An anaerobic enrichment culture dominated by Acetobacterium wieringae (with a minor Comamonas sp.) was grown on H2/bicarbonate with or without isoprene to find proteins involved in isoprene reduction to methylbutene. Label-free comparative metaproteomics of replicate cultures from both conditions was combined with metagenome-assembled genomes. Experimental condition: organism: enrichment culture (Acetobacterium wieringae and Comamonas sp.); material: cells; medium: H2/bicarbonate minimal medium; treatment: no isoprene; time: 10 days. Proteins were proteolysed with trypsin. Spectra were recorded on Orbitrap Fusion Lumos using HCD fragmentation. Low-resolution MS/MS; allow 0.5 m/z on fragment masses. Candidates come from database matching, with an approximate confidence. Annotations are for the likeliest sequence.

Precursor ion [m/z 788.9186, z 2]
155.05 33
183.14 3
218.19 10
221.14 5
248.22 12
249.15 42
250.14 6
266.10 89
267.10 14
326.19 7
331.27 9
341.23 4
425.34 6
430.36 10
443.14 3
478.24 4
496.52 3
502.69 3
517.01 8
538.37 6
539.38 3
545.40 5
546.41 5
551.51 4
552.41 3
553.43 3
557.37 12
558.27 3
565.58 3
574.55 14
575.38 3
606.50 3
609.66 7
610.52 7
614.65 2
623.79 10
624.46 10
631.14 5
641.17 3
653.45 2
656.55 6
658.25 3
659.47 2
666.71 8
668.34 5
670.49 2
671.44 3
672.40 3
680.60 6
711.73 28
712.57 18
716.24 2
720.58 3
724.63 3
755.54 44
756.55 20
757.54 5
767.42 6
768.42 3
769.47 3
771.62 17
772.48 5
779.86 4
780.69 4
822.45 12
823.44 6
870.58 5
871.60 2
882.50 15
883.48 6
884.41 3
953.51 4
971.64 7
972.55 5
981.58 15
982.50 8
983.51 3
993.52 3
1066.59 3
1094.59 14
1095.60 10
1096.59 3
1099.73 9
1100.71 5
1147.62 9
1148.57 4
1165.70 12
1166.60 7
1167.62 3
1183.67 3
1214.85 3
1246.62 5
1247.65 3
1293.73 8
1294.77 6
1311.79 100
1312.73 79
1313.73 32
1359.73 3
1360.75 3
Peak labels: 218.19 is y2 | 248.22 is b2-H2O | 249.15 is b2-NH3 | 266.10 is b2 | 331.27 is y3 | 430.36 is y4 | 478.24 is b4 | 545.40 is y5 | 574.55 is b10^2+ | 606.50 is b5 | 623.79 is b11^2+ | 755.54 is y7 | 756.55 is y7 isotope | 822.45 is b7 | 823.44 is b7 isotope | 870.58 is y8 | 871.60 is y8 isotope | 953.51 is y9-H2O | 971.64 is y9 | 972.55 is y9 isotope | 1099.73 is y10 | 1100.71 is y10 isotope | 1147.62 is b10 | 1148.57 is b10 isotope | 1246.62 is b11 | 1247.65 is b11 isotope | 1293.73 is y12-H2O | 1311.79 is y12 | 1312.73 is y12 isotope | 1359.73 is b12 | 1360.75 is b12 isotope
Proposed sequence: HQPDKTDPIDVLAK (prob. 0.99)
Precursor mass error: -1.9 ppm
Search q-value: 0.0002
Precursor neutral mass: 1575.823 Da